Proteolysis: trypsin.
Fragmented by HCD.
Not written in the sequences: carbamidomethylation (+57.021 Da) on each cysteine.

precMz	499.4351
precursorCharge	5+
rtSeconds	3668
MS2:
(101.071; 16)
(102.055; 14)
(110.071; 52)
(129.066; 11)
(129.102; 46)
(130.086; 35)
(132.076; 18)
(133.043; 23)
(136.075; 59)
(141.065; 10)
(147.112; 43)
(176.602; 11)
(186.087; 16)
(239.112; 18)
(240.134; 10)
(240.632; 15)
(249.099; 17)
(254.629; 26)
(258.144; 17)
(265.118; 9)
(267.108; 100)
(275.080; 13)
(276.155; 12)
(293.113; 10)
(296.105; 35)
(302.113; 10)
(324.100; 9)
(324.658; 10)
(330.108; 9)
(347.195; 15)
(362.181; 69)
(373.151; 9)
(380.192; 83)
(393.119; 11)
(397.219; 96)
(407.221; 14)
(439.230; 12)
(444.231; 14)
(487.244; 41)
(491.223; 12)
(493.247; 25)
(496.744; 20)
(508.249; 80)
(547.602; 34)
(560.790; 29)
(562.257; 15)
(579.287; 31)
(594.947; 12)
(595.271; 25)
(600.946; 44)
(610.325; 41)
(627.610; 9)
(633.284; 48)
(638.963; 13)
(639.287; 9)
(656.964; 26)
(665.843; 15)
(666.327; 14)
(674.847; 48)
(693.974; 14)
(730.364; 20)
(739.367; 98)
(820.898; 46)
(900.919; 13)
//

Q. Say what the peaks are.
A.
- 101.071: imm Q
- 102.055: imm E
- 110.071: imm H
- 129.102: y1-H2O+
- 130.086: y1-NH3+
- 133.043: imm C(cam)
- 136.075: imm Y
- 147.112: y1+
- 186.087: internal AN
- 239.112: a2+
- 249.099: b2-H2O+
- 254.629: b4++
- 258.144: y2-H2O+
- 265.118: internal YE-CO
- 267.108: b2+
- 275.080: internal NC
- 276.155: y2+
- 293.113: internal YE
- 296.105: internal CY-CO
- 324.100: internal CY
- 347.195: y3+
- 362.181: b3-H2O+
- 380.192: b3+
- 407.221: y10+++
- 439.230: y7++
- 491.223: b4-NH3+
- 493.247: y12+++
- 496.744: y8++
- 508.249: b4+
- 547.602: y13+++
- 560.790: y9++
- 562.257: b5-NH3+
- 579.287: b5+
- 600.946: y14+++
- 610.325: y10++
- 638.963: y15+++
- 665.843: y11-H2O++
- 666.327: y11-NH3++
- 674.847: y11++
- 730.364: y12-H2O++
- 739.367: y12++
- 820.898: y13++
- 900.919: y14++

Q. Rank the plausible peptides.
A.
1. HELQANCYEEVKDRCTLAEK (near certain, 99%)

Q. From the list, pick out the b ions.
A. b2, b3, b4 and b5.

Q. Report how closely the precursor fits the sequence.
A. Computed m/z 499.4358, giving -1.3 ppm error.

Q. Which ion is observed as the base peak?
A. The m/z 267.108 peak is b2+, meaning the first 2 residues (HE), charge 1+.

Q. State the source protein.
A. Cofilin-1 (CFL1, P23528), residues 133 to 152.